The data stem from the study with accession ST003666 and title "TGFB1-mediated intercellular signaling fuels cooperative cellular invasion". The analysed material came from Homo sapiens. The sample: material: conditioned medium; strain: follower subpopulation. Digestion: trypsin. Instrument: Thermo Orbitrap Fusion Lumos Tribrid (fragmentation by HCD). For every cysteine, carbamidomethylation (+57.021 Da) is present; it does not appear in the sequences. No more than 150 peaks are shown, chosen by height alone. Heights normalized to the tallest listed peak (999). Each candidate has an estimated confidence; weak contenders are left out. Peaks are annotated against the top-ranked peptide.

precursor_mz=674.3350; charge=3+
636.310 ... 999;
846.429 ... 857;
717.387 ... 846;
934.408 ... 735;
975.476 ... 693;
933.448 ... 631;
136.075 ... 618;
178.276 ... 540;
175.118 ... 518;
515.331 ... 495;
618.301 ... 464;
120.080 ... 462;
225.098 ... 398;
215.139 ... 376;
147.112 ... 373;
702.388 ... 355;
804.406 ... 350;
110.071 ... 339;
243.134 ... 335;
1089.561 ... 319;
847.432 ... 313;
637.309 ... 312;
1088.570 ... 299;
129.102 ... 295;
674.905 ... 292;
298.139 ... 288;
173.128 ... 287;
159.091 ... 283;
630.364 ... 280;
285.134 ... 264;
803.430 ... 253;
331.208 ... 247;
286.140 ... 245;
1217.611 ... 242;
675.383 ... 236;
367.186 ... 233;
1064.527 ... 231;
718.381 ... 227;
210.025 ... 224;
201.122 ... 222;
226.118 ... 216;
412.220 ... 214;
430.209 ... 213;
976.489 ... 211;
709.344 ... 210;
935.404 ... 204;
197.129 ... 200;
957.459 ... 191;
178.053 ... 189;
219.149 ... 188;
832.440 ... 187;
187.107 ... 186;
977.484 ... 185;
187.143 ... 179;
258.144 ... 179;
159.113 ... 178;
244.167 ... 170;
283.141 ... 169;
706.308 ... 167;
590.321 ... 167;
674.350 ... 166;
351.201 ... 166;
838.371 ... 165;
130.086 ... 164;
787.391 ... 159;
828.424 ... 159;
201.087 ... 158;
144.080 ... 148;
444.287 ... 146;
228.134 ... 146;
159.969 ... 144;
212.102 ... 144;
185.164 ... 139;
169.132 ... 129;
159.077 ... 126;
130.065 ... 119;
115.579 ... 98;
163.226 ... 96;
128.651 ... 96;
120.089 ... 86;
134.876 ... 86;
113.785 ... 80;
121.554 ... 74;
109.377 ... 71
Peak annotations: 175.12 -> y1 +R | 331.21 -> y3 +GV | 444.29 -> y4 +L | 515.33 -> y5 +A | 630.36 -> y6 +D | 717.39 -> y7 +S | 846.43 -> y8 +E | 975.48 -> y9 +E | 1088.57 -> y10 +L | 1217.61 -> y11 +E | 225.10 -> b2 +SH | 636.31 -> b6 | 367.19 -> b7^2 +P | 804.41 -> b8 +A | 933.45 -> b9 +E | 828.42 -> y8-H2O | 957.46 -> y9-H2O | 618.30 -> b6-H2O | 173.13 -> int(LS-CO) | 201.09 -> int(AE) | 201.12 -> int(LS) | 212.10 -> int(NP) | 215.14 -> int(EL-CO) | 243.13 -> int(EL) | 283.14 -> int(NPA) | 298.14 -> int(PAE) | 412.22 -> int(PLSN) | 110.07 -> immonium H | 637.31 -> b6 iso1 | 847.43 -> y8 iso1
Best match: SHPLSNPAELEESDALGVR
Estimated confidence: 99%
Elemental formula: C85H137N25O32; Precursor mass error: -1.5 ppm; Matched intensity: 49%; Species: Homo sapiens; Observed mass: 2019.983 Da; Peptide ends: one end was not made by the enzyme; Order not shown by the fragments: S1-H2, P3-N6, G17-V18